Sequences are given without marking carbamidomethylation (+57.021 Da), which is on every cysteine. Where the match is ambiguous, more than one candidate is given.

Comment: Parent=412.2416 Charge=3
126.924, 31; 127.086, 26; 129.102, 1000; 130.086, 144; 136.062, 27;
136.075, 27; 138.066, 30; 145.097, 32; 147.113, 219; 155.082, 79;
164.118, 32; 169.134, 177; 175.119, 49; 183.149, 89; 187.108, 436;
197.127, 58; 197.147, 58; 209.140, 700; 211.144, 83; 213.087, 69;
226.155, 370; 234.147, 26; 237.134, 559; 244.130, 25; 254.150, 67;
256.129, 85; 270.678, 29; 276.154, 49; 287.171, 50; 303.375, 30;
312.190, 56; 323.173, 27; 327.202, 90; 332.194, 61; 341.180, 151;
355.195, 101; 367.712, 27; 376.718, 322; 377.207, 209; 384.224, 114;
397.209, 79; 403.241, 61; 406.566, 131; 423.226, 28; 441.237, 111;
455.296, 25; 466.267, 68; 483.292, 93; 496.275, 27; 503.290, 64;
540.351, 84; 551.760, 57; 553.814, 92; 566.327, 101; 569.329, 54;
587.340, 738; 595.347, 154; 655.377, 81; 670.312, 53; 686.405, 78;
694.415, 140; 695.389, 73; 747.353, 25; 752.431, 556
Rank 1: KTGPVPDKPKPA (prob. 99%)
PTMs: none
Error: -4.2 ppm
Backbone bonds with an ion: 8 of 11
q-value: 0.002
Observed mass: 1233.703 Da
Termini: one end was not made by the enzyme
Stretches of unproven order: K8-K10, P11-A12
Peak assignments:
* 187.108 = y2
* 254.150 = internal GPV
* 256.129 = internal TGP
* 270.678 = y5^2
* 287.171 = b3
* 341.180 = internal PDK
* 355.195 = internal TGPV
* 367.712 = y7-H2O^2
* 376.718 = y7^2
* 384.224 = b4
* 406.566 = p-NH3^3
* 455.296 = a5
* 466.267 = b5-NH3
* 483.292 = b5
* 503.290 = y10^2
* 540.351 = y5
* 553.814 = y11^2
* 566.327 = internal PDKPK
* 655.377 = y6
* 752.431 = y7

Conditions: Peptides were generated by digestion with trypsin. These are HCD spectra.